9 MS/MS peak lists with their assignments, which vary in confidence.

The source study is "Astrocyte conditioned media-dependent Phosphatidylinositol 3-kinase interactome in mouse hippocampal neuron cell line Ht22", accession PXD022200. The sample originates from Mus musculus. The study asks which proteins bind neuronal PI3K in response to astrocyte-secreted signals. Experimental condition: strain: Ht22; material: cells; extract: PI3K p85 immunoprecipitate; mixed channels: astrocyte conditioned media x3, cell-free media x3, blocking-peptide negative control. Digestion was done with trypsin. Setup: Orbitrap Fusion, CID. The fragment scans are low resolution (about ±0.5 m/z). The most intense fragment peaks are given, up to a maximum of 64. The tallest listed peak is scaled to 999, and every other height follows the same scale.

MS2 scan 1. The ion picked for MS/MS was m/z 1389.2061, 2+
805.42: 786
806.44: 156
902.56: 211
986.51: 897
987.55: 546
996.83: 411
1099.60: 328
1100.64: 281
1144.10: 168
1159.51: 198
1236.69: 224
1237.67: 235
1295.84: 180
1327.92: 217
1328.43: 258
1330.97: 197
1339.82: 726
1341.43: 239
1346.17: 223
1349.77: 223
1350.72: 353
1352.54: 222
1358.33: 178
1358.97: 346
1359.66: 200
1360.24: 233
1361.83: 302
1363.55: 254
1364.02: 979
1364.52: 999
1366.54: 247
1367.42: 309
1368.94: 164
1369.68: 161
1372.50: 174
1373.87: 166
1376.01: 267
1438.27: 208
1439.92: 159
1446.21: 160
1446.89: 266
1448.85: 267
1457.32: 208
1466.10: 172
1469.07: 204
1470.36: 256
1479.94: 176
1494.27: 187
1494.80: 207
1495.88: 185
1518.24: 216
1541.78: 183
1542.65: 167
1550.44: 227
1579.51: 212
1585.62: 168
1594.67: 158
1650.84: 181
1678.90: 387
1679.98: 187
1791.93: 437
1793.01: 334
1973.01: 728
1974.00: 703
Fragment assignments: [(986.51, "y8"), (805.42, "b4"), (1973.01, "y16"), (1974.00, "y16 iso1"), (987.55, "y8 iso1"), (1791.93, "b12"), (1678.90, "b11"), (1793.01, "b12 iso1"), (1099.60, "y9"), (1100.64, "y9 iso1"), (1236.69, "y10"), (1349.77, "y11"), (1679.98, "b11 iso1"), (1541.78, "b10"), (1650.84, "a11"), (1542.65, "b10 iso1"), (806.44, "b4 iso1")]
Candidates:
* (+304.21)-EQQN(+0.98)AFYEILHLPNLTEEQR	leaning

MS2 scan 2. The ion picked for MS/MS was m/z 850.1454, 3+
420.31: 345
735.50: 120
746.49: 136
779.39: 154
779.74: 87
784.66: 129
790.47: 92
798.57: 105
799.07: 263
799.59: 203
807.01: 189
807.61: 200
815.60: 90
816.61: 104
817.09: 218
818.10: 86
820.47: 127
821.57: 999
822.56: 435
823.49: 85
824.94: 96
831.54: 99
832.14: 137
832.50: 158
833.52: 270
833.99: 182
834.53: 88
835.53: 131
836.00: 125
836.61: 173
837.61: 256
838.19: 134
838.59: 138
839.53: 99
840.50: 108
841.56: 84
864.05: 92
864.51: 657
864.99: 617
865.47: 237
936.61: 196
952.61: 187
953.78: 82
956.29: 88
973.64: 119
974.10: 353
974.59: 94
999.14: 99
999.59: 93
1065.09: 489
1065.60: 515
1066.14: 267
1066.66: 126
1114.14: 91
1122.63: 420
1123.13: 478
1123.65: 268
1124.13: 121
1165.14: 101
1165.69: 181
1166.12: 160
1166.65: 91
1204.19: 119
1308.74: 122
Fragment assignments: [(821.57, "y5"), (864.51, "b10++"), (1065.09, "y14++"), (822.56, "y5 iso1"), (420.31, "b1"), (799.07, "y9++"), (936.61, "y6"), (807.01, "b9++"), (952.61, "b6"), (953.78, "b6 iso1")]
Candidates:
* (+304.21)-N(+0.98)GFIQSLK(+304.21)DDPSVSK(+304.21)	fairly confident
Mods: an iTRAQ 8-plex tag on the N-terminus, deamidation on N1, an iTRAQ 8-plex tag on K8 and an iTRAQ 8-plex tag on K15 | Molecular formula: C92[13C]21H186N27[15N]3O35 | Protein's organism: Staphylococcus aureus | Order taken from the database: G2-S6, L7-D9, P11-K15

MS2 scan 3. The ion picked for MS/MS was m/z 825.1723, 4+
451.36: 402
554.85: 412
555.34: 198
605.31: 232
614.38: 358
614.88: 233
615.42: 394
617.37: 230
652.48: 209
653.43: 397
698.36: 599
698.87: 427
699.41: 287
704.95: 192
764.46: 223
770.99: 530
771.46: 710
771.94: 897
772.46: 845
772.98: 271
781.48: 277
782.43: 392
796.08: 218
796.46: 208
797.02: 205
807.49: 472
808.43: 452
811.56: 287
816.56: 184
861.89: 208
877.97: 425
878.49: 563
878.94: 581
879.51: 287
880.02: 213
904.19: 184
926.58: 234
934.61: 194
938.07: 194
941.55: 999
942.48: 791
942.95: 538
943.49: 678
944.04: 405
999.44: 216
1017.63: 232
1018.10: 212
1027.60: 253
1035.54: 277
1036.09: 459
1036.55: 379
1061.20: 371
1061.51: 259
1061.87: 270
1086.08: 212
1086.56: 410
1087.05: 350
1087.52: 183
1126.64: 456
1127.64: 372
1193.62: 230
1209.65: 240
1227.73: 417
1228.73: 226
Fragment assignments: [(878.94, "b12++"), (942.95, "y15++"), (770.99, "y12++"), (1126.64, "b7"), (877.97, "y14++"), (1227.73, "b8"), (451.36, "y1"), (615.42, "b2"), (1127.64, "b7 iso1"), (1035.54, "y16++ or y7-NH3"), (781.48, "y4"), (1027.60, "b6"), (1209.65, "b8-H2O"), (926.58, "b5"), (1228.73, "b8 iso1"), (764.46, "y4-NH3"), (1086.08, "y17++"), (652.48, "y3")]
Candidates:
* (+304.21)-YFPDVTVTWEVDGTTQTTGIENSK(+304.21) as its M+1 isotope	tentative
* (+304.21)-YFPDVTVTWEVDGTTQTTGIEN(+0.98)SK(+304.21)	doubtful

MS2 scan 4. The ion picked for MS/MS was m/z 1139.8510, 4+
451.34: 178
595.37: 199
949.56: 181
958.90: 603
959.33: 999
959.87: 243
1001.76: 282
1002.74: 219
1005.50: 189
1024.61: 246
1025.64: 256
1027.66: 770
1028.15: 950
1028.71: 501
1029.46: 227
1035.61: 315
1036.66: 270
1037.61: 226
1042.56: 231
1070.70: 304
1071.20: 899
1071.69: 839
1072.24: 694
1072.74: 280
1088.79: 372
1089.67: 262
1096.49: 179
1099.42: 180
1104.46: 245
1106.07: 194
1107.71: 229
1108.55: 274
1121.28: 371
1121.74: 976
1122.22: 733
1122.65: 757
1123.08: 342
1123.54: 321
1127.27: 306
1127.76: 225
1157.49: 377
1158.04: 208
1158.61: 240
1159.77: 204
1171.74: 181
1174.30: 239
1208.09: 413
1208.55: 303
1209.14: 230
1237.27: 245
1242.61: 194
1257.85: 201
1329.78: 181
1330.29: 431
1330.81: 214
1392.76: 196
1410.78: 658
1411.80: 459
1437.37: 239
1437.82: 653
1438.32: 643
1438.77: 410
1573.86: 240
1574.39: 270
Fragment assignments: [(1121.74, "y18++"), (1071.20, "y17++"), (1027.66, "y16++"), (1410.78, "b11"), (1411.80, "b11 iso1"), (1208.09, "b21++"), (1157.49, "b20++"), (1088.79, "y7"), (1001.76, "y6"), (1089.67, "y7 iso1"), (1107.71, "b8"), (1002.74, "y6 iso1"), (1392.76, "b11-H2O"), (1242.61, "b22-H2O++"), (1329.78, "y22++"), (949.56, "b16++"), (451.34, "y1")]
Candidates:
* (+304.21)-SLLSTGDEN(+0.98)STPGDAFGEMVTSPLTQLTLQASPLQIVK(+304.21) as its M+1 isotope	tentative
* (+304.21)-SLLSTGDEN(+0.98)STPGDAFGEMVTSPLTQ(+0.98)LTLQASPLQIVK(+304.21)	doubtful
* (+304.21)-SLLSTGDEN(+0.98)STPGDAFGEMVTSPLTQLTLQ(+0.98)ASPLQIVK(+304.21)	doubtful

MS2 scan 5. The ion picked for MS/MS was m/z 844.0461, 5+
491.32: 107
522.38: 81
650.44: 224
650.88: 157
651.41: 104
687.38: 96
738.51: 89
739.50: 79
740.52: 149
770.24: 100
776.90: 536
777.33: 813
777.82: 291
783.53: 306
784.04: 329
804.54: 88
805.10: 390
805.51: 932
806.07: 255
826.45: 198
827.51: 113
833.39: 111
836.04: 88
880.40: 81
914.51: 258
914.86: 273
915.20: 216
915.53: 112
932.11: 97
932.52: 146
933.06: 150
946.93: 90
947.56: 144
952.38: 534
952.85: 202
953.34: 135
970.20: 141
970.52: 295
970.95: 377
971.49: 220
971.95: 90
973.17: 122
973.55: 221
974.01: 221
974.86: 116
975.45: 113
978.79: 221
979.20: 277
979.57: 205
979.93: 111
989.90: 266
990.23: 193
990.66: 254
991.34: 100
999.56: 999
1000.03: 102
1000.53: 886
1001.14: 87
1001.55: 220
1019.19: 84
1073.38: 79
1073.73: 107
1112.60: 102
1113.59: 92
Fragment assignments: no assignments
Candidates: no confident match

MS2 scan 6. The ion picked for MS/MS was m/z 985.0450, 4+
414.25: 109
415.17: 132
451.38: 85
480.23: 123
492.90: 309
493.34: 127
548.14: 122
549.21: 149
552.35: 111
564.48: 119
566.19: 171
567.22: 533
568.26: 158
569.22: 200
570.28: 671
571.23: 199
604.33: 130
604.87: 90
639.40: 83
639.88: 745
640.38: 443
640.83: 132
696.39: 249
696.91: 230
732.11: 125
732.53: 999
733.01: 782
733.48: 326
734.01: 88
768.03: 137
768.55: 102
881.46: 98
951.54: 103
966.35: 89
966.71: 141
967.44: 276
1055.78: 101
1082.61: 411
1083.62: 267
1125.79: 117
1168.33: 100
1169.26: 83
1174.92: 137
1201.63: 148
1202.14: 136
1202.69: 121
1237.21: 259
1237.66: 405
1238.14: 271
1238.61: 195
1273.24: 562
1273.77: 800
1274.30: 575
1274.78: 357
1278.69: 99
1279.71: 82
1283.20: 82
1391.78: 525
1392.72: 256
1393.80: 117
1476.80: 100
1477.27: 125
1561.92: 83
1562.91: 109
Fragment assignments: [(732.53, "y11++"), (639.88, "b9++"), (1273.24, "y21++"), (1391.78, "b10 or b23++"), (492.90, "y6++"), (1237.21, "b20++"), (1201.63, "b19++"), (966.71, "y6-H2O"), (768.03, "y12++"), (564.48, "y2"), (951.54, "b6"), (1055.78, "y7"), (1168.33, "y19++"), (1476.80, "b25++"), (1278.69, "b9"), (451.38, "y1"), (1279.71, "b9 iso1")]
Candidates:
* (+304.21)-TEADTEQQALPLPDLAEQFAPPDVAPPLLIK(+304.21) as its M+1 isotope	leaning
* (+304.21)-TEADTEQ(+0.98)QALPLPDLAEQFAPPDVAPPLLIK(+304.21)	doubtful
* (+304.21)-TEADTEQQ(+0.98)ALPLPDLAEQFAPPDVAPPLLIK(+304.21)	doubtful
* (+304.21)-TEADTEQQALPLPDLAEQ(+0.98)FAPPDVAPPLLIK(+304.21)	doubtful
Protein's organism: Mus musculus

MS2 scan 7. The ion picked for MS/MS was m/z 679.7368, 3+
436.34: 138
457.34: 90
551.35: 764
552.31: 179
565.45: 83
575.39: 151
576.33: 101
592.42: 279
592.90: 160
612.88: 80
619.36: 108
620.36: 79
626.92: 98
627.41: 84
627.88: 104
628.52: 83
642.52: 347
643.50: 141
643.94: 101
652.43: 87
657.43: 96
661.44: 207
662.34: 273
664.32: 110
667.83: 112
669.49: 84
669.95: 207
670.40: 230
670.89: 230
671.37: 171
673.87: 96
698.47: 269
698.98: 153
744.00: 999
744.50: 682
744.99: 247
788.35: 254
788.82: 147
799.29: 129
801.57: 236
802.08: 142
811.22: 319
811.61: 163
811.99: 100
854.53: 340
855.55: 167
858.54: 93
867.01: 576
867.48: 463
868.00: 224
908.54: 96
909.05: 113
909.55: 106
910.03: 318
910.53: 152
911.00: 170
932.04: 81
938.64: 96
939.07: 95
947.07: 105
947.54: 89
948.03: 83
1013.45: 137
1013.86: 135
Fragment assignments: [(744.00, "y10++"), (551.35, "b2"), (642.52, "y5"), (854.53, "y7"), (592.42, "b5++"), (698.47, "b7++"), (801.57, "y11++"), (552.31, "b2 iso1"), (855.55, "y7 iso1"), (811.61, "b9++"), (643.50, "y5 iso1"), (436.34, "b1"), (643.94, "y8++"), (932.04, "b11++")]
Candidates:
* (+304.21)-MN(+0.98)SIK(+304.21)PDLIQLR	confident
Mods: an iTRAQ 8-plex tag on the N-terminus, deamidation on N2 and an iTRAQ 8-plex tag on K5 | Molecular formula: C76[13C]14H157N23[15N]2O25S | Order taken from the database: S3-I4, P6-D7, Q10-L11

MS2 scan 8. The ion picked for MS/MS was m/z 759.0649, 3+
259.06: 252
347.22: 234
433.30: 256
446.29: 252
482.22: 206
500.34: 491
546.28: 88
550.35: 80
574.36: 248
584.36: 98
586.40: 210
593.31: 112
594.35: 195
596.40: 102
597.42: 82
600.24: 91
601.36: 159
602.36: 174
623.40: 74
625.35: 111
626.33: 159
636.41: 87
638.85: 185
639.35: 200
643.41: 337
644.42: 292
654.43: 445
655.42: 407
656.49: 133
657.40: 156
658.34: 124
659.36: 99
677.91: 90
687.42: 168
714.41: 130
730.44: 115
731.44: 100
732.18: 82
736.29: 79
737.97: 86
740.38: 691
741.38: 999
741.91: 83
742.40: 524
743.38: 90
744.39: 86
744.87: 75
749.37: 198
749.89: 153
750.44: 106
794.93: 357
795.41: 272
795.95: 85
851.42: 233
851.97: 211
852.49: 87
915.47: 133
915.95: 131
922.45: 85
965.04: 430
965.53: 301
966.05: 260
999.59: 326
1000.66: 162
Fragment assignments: [(741.38, "y7-NH3"), (740.38, "y7-H2O"), (500.34, "b6++"), (965.04, "b14++"), (794.93, "b11++"), (643.41, "b3"), (999.59, "b6"), (433.30, "b1"), (446.29, "y4"), (574.36, "y5"), (347.22, "y3"), (851.42, "b12++"), (638.85, "y11++"), (687.42, "y6"), (1000.66, "b6 iso1"), (915.47, "b13++"), (677.91, "b9++"), (922.45, "y16++")]
Candidates:
* (+304.21)-QPLVEQPEEYALQVN(+0.98)GR	fairly confident
Mods: an iTRAQ 8-plex tag on the N-terminus and deamidation on N15 | Molecular formula: C93[13C]7H159N26[15N]O33 | Order taken from the database: P2-L3, V4-Q6, P7-E9, Y10-A11, N15-R17

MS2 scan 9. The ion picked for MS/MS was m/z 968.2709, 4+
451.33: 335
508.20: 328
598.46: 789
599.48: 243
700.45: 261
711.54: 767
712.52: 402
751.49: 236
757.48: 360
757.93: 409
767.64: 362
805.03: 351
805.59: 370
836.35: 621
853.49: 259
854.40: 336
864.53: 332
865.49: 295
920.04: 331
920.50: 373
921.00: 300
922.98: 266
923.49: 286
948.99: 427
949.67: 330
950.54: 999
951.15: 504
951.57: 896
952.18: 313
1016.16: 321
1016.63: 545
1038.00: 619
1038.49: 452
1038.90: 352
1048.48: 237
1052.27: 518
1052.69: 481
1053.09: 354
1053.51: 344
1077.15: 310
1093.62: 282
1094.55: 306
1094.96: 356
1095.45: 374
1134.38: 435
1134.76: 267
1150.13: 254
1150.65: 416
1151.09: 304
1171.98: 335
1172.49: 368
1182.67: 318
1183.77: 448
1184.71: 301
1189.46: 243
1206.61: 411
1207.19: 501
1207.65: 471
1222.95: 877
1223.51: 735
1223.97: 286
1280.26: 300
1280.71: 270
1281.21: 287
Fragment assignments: [(950.54, "y13++"), (598.46, "y2"), (711.54, "y3"), (1206.61, "b17++"), (712.52, "y3 iso1"), (757.48, "b9++"), (451.33, "y1"), (920.04, "b12++"), (1016.16, "y14++"), (1182.67, "y7"), (1280.26, "b18++"), (1093.62, "b15++"), (700.45, "b8++"), (1150.13, "b16++"), (599.48, "y2 iso1")]
Candidates:
* (+304.21)-RPLWLNWENPDIMSELLFQN(+0.98)NEIIFK(+304.21) as its M+1 isotope	leaning